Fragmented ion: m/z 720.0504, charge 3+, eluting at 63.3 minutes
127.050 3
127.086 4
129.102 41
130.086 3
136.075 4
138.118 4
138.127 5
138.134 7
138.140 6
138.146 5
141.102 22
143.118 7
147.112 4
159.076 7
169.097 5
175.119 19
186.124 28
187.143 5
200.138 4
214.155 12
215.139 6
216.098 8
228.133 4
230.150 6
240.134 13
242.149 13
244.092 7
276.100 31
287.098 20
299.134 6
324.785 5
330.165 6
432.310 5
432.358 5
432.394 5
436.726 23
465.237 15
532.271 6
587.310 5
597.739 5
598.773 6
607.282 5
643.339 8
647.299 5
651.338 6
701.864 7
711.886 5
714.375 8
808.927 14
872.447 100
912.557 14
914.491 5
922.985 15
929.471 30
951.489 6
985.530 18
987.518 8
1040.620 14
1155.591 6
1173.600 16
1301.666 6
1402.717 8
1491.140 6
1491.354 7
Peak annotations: [(175.119, "y(1) +R"), (532.271, "y(4) +EVE"), (647.299, "y(5) +D"), (872.447, "y(7) +PK"), (436.726, "y(7) 2+"), (1301.666, "y(12)"), (651.338, "y(12) 2+"), (1402.717, "y(13) +T"), (701.864, "y(13) 2+"), (808.927, "y(15) 2+ +TI"), (951.489, "y(17) 2+ +D[Carbamidomethyl]I"), (643.339, "b(5)"), (914.491, "b(8) +ITG"), (985.530, "b(9) +A"), (1173.600, "b(11) +ST"), (587.310, "b(11) 2+"), (240.134, "b(2)-NH3"), (1155.591, "b(11)-H2O"), (714.375, "precursor-NH3 3+"), (216.098, "GAS internal")]
What it could be:
#1 KQD[Carbamidomethyl]ITITGASTLPKDEVER (45%)
#2 [Carbamidomethyl]-KQDITITGASTLPKDEVER (35%)
Localization is not certain.
Neutral mass: 2157.129 Da

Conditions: The analysed material came from Triticum aestivum. Conditions of this sample: material: leaf. Enzyme: trypsin. These spectra were measured on Orbitrap Fusion.